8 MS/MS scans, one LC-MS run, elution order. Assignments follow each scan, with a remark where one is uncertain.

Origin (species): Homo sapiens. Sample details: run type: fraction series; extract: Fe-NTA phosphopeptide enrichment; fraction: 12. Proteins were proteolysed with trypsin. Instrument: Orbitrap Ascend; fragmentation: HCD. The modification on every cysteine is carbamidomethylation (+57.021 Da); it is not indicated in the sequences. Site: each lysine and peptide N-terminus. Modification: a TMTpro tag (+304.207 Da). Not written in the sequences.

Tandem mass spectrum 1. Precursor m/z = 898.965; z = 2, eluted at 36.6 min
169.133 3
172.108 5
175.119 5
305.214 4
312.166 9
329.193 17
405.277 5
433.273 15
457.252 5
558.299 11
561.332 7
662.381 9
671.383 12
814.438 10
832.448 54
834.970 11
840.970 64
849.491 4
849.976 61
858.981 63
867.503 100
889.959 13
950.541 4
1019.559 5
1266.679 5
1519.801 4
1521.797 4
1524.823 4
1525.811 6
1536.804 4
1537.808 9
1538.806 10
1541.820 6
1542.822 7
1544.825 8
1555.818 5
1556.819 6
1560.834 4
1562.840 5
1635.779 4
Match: QQTST[Phospho]PVLTQPGR - high, 90%; QQTS[Phospho]TPVLTQPGR - very low, 5%
The doubt is over which residue is modified.
Molecular formula: C67[13C]7H127N20[15N]2O27P
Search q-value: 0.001
Order not shown by the fragments: S4-T5, P6-V7, P11-G12
Peak labels under the best match: {"y1+": 175.12, "intact tag": 305.21, "y3-NH3+": 312.17, "y3+": 329.19, "a1+": 405.28, "b1+": 433.27, "y4+": 457.25, "y5+": 558.30, "b2+": 561.33, "b3+": 662.38, "y6+": 671.38, "b5-H3PO4+": 832.45, "y8-H2O+": 849.49, "prec-H3PO4++": 849.98, "y8+": 867.50, "prec-H2O++": 889.96, "y9-H3PO4+": 950.54, "y12-H3PO4+": 1266.68, "b12-H3PO4+": 1524.82}

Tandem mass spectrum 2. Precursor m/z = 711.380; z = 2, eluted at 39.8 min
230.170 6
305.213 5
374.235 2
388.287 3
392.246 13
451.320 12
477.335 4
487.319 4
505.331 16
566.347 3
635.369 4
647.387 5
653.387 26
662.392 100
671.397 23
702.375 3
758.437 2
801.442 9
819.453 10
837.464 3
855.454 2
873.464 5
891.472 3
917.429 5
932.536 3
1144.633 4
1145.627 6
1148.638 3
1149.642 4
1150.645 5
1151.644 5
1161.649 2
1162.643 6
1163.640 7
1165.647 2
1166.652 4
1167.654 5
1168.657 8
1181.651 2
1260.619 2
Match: SLPS[Phospho]SDK - high, 85%; SLPSS[Phospho]DK - very low, 15%
The doubt is over which residue is modified.
Molecular formula: C46[13C]14H103N10[15N]4O22P
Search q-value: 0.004
Order not shown by the fragments: P3-S5
Peak labels under the best match: {"intact tag": 305.21, "b1+": 392.25, "y1+": 451.32, "a2+": 477.34, "b2-H2O+": 487.32, "b2+": 505.33, "y2+": 566.35, "y3-H2O+": 635.37, "prec-H3PO4++": 662.39, "prec-H2O++": 702.38, "b5-H3PO4+": 758.44, "y5-H3PO4+": 819.45, "b6-H3PO4+": 873.46, "y5+": 917.43, "y6-H3PO4+": 932.54}

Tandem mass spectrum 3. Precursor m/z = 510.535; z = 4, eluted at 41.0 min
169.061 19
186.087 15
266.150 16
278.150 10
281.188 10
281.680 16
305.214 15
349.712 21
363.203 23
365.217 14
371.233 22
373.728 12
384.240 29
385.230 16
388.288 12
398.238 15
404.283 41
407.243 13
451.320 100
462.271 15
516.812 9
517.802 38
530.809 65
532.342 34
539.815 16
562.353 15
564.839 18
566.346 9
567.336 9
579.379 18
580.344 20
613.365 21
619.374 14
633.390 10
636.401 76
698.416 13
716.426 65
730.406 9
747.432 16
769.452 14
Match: VQTT[Phospho]PPPAVQGQK - very high, 98%
Molecular formula: C75[13C]14H150N19[15N]4O28P
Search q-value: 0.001
Order not shown by the fragments: P6-Q10
Peak labels: {"int. QG": 186.09, "int. PPA": 266.15, "y2-NH3++": 281.68, "intact tag": 305.21, "int. PPPA": 363.20, "int. PPAV": 365.22, "b1+": 404.28, "y1+": 451.32, "int. PPPAV": 462.27, "b2+": 532.34, "y2-NH3+": 562.35, "y8++": 564.84, "y2+": 579.38, "y9++": 613.37, "y3-NH3+": 619.37, "b3+": 633.39, "y3+": 636.40, "b4-H3PO4+": 716.43, "y4-NH3+": 747.43}

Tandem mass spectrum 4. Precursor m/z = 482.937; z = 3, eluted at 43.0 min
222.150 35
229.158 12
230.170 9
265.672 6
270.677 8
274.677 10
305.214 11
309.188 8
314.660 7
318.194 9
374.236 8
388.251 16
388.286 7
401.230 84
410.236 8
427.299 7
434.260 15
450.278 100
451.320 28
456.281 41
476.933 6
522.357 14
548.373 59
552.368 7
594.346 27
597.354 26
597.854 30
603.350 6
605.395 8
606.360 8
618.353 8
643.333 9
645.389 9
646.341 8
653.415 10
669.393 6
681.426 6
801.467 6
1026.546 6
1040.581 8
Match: SRSPS[Phospho]PK - high, 85%; S[Phospho]RSPSPK - very low, 10%
The doubt is over which residue is modified.
Molecular formula: C47[13C]14H106N13[15N]4O20P
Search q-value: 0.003
Order not shown by the fragments: S1-R2, P4-S5
Peak labels under the best match: {"b2-H2O++": 265.67, "b2++": 274.68, "intact tag": 305.21, "b3-H2O++": 309.19, "b3++": 318.19, "b5-H3PO4++": 401.23, "prec-H3PO4+++": 450.28, "y1+": 451.32, "prec-H2O+++": 476.93, "y2+": 548.37, "b3-NH3+": 618.35, "b5-H3PO4+": 801.47}

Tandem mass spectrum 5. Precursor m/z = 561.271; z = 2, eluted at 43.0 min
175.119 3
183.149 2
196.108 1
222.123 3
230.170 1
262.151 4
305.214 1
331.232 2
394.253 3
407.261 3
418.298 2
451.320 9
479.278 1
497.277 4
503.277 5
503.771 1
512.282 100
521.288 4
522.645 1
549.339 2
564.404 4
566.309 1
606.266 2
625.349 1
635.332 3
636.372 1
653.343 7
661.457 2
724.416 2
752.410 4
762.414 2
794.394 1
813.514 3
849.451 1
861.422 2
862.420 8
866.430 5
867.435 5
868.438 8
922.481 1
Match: LMSGS[Phospho]SR - high, 85%
Molecular formula: C36[13C]7H78N11[15N]2O17PS
Order not shown by the fragments: G4-S5
Peak labels: {"y1+": 175.12, "y2+": 262.15, "intact tag": 305.21, "b1+": 418.30, "prec-H3PO4++": 512.28, "b2+": 549.34, "y6-H3PO4+": 606.27, "b3+": 636.37, "b5-H3PO4+": 762.41, "b6-H3PO4+": 849.45}

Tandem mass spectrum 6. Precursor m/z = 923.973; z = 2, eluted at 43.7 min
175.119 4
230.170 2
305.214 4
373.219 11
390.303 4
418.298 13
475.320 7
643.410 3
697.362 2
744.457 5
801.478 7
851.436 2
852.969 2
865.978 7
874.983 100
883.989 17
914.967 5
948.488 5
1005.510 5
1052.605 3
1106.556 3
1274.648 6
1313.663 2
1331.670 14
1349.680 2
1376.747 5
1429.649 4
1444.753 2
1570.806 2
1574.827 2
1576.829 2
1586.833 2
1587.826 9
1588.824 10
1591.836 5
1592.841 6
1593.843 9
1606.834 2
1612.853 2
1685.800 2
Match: LGPATGPPGPSAS[Phospho]PTR - high, 85%; LGPATGPPGPS[Phospho]ASPTR - very low, 10%
The doubt is over which residue is modified.
Molecular formula: C71[13C]7H129N20[15N]2O27P
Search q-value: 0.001
Order not shown by the fragments: P3-A4, P7-G9, P10-S13, P14-T15
Peak labels under the best match: {"y1+": 175.12, "intact tag": 305.21, "y3+": 373.22, "a1+": 390.30, "b1+": 418.30, "b2+": 475.32, "b4+": 643.41, "y7-H3PO4+": 697.36, "b5+": 744.46, "b6+": 801.48, "y9-H3PO4+": 851.44, "prec-H3PO4++": 874.98, "prec-H2O++": 914.97, "y10-H3PO4+": 948.49, "y11-H3PO4+": 1005.51, "b9+": 1052.61, "y12-H3PO4+": 1106.56, "y14-H3PO4+": 1274.65, "y15-H3PO4+": 1331.67, "b13-H3PO4+": 1376.75, "y15+": 1429.65}

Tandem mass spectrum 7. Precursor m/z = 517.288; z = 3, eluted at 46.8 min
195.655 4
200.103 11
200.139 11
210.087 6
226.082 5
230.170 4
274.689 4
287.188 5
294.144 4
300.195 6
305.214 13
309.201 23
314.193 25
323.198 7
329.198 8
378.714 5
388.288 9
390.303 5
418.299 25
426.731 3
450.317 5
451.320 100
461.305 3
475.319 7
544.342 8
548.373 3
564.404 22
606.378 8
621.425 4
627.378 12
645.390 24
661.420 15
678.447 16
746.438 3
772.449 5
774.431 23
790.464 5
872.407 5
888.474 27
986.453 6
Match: IGS[Phospho]TENLK - high, 95%
Molecular formula: C52[13C]14H115N12[15N]4O23P
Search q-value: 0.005
Order not shown by the fragments: S3-E5
Peak labels: {"intact tag": 305.21, "a1+": 390.30, "b1+": 418.30, "y1+": 451.32, "b2+": 475.32, "b3-H3PO4+": 544.34, "y2+": 564.40, "b4-H3PO4+": 645.39, "y3-NH3+": 661.42, "y3+": 678.45, "b5-H3PO4+": 774.43, "y4-NH3+": 790.46, "b5+": 872.41, "b6-H3PO4+": 888.47, "b6+": 986.45}

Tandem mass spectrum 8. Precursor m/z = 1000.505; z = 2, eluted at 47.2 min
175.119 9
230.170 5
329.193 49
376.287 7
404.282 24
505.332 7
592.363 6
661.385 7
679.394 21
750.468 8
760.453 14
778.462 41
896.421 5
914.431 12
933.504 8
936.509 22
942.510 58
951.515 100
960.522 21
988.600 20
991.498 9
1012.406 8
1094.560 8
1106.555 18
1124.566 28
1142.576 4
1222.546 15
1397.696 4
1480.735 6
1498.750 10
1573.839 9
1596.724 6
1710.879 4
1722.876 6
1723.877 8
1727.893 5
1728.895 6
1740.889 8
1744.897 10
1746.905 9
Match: VTSSVPLPSGSTSS[Phospho]PGR - moderate, 80%; VTSSVPLPSGS[Phospho]TSSPGR - very low, 5%; VTSSVPLPSGSTS[Phospho]SPGR - very low, 5%
The doubt is over which residue is modified.
Peak labels under the best match: {"y1+": 175.12, "y3+": 329.19, "a1+": 376.29, "b1+": 404.28, "b2+": 505.33, "b3+": 592.36, "b4-H2O+": 661.39, "b4+": 679.39, "a5+": 750.47, "b5-H2O+": 760.45, "b5+": 778.46, "y10-H3PO4+": 914.43, "prec-H3PO4++": 951.52, "b7+": 988.60, "prec-H2O++": 991.50, "y10+": 1012.41, "y12-H3PO4+": 1124.57, "y12+": 1222.55, "y15-H3PO4+": 1397.70, "y16-H3PO4+": 1498.75, "b14-H3PO4+": 1573.84, "y16+": 1596.72}